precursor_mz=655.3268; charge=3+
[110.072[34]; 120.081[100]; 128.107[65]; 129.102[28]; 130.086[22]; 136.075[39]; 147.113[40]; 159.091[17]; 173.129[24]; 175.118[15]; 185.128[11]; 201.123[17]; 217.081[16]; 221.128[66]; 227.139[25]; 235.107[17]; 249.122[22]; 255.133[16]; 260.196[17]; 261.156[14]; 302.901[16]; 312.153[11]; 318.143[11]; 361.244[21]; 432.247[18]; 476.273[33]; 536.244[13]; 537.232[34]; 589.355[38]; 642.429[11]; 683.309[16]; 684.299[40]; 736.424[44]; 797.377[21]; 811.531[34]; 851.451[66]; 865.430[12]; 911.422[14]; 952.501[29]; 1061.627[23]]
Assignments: 120.08 -> Imm-F, 851.45 -> y7, 736.42 -> y6, 147.11 -> y1, 589.36 -> y5, 110.07 -> Imm-H, 476.27 -> y4, 952.50 -> y8, 129.10 -> a1, 130.09 -> y1-NH3, 361.24 -> y3, 260.20 -> y2, 217.08 -> int TD
Interpretation: [Carbamyl]-LNEHFLNTTDFLDTIK (prob. 85%); alternatively other (prob. 15%)
Theoretical neutral mass: 1962.9687 Da
Precursor mass error: -5.2 ppm
Share of listed intensity explained: 44%
Cleavages seen: 8 of 15
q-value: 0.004
Protein match: Isocitrate dehydrogenase [NADP], mitochondrial (IDH2, P48735)
Position in protein: 427-442
Taxon: Homo sapiens
Measured neutral mass: 1962.959 Da
Residues the ladder does not order: L1-T8

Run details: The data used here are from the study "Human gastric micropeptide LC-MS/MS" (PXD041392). Sample organism: Homo sapiens. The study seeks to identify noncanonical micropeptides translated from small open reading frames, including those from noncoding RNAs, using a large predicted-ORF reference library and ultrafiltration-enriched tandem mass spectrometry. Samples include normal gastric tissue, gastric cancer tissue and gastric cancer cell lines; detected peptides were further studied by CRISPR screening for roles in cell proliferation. Protein digestion was performed with trypsin. Instrument and fragmentation method: Orbitrap Fusion Lumos, HCD.